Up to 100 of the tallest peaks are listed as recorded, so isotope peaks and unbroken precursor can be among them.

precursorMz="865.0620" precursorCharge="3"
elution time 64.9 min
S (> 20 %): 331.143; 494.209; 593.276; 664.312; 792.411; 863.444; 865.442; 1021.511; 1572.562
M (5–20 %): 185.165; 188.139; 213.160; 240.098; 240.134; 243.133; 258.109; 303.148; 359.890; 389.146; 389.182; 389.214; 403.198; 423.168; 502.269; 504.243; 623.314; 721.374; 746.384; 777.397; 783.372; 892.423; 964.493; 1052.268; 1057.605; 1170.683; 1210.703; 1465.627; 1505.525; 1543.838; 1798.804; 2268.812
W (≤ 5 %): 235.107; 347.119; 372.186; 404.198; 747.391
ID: [Carbamidomethyl]-LC[Carbamidomethyl]YVALDFEQEM[Oxidation]GTAASSSALEK - 90%
PTMs: carbamidomethylation on the N-terminus, carbamidomethylation on C2 and oxidation on M12; Precursor error: -3.2 ppm; Share of listed intensity explained: 44%; Cleavages seen: 11 of 22; Precursor neutral mass: 2592.164 Da; Order not fixed by the main ion series: L1-C2, F8-M12, S17-K23
Fragment assignments: 721.374 = y7 | 792.411 = y8 | 863.444 = y9 | 964.493 = y10 | 1021.511 = y11 | 331.143 = b2 | 494.209 = b3 | 593.276 = b4 | 664.312 = b5 | 777.397 = b6 | 892.423 = b7 | 303.148 = a2 | 240.098 = int(EQ-H2O) | 243.133 = int(LE) | 258.109 = int(EQ) | 423.168 = int(C[Carbamidomethyl]YV)

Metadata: The sample was prepared from Schistosoma mansoni. Sample conditions: material: esophageal fragment of adult worm; time: adult, 45 days after mouse infection. The proteins underwent trypsin digestion. Measured on Q Exactive HF.